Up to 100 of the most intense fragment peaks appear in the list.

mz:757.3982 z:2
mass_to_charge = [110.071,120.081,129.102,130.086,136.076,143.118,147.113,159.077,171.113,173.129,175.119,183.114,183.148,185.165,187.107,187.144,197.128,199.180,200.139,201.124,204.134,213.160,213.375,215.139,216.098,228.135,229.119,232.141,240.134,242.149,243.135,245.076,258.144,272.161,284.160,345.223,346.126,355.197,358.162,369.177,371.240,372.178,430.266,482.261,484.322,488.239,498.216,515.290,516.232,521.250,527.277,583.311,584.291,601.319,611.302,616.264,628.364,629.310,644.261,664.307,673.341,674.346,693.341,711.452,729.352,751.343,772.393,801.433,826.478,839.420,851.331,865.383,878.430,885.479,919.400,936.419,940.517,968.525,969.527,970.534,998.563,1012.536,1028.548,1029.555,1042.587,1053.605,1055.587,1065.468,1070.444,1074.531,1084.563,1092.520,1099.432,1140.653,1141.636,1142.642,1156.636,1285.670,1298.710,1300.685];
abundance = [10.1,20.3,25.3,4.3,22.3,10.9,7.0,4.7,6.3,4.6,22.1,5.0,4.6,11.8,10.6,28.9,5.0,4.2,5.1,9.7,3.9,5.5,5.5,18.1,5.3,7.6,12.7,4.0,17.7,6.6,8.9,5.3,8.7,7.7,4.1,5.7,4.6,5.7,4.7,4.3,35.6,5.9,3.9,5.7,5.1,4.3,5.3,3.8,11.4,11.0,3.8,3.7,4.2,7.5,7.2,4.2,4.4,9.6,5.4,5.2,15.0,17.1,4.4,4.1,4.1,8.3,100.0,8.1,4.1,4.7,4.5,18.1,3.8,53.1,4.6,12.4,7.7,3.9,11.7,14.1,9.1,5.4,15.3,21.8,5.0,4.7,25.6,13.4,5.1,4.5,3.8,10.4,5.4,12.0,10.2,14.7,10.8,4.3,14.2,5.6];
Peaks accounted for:
175.119: y1
201.124: a2
229.119: b2
232.141: y2
272.161: internal TGI
345.223: y3
346.126: internal DQ[Deamidated]T
358.162: b3
488.239: a5
498.216: b5-H2O
516.232: b5
601.319: a6
611.302: b6-H2O
629.310: b6
772.393: y7
885.479: y8
998.563: y9
1055.587: y10
1156.636: y11
1285.670: y12
Putative IDs:
1. LDQ[Deamidated]TGILPNSEIGR (99%)
Precursor error: +2.3 ppm
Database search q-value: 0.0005
Order taken from the database: L1-D2, P8-E11

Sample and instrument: Taxonomy: Maribacter sp. MAR_2009_72. Recorded for this sample: strain: MAR_2009_72 (DSM 29384); material: cells; medium: HaHa_100V with 0.3 g/L casamino acids; treatment: galactose; dose: 2 g/L; time: harvest at OD600 0.25. Digestion enzyme: trypsin. Tandem mass spectra were obtained on Q Exactive HF by means of HCD fragmentation.